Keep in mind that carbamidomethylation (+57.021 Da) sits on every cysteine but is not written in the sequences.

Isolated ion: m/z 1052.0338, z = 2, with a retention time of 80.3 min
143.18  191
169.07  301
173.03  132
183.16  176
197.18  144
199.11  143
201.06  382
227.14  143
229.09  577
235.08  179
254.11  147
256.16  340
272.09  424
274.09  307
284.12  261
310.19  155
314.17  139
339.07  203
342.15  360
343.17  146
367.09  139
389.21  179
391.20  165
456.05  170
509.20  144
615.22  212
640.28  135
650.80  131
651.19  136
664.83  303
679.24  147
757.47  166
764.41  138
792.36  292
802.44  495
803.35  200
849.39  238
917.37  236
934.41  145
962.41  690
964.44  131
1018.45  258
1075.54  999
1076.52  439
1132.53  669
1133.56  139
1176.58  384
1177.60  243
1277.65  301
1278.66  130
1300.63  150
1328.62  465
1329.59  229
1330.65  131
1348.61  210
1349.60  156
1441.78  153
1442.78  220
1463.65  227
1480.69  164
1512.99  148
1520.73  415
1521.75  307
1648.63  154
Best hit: GPEEEHLGILGPVIAAEVGDT
Assignment confidence: 0.99
Mods: none; Molecular formula: C92H147N23O33; Calculated mass: 2102.0532 Da; Cleavages seen: 11 of 20; Neutral mass: 2102.053 Da; Peptide ends: one end was not made by the enzyme; Order not shown by the fragments: G1-E3, E4-H6, P12-V13, A15-E17, V18-G19, D20-T21
Fragment annotation: 235.08 y2, 256.16 a3, 274.09 y3-H2O, 284.12 b3, 391.20 y4, 651.19 a6, 664.83 b13++, 679.24 b6, 764.41 a7, 792.36 b7, 849.39 b8, 934.41 a9, 962.41 b9, 1075.54 b10, 1076.52 b10 isotope, 1132.53 b11, 1133.56 b11 isotope, 1328.62 b13, 1329.59 b13 isotope, 1441.78 b14

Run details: Digestion: trypsin. The method of fragmentation was HCD. Expect fragment mass errors of up to 0.5 m/z.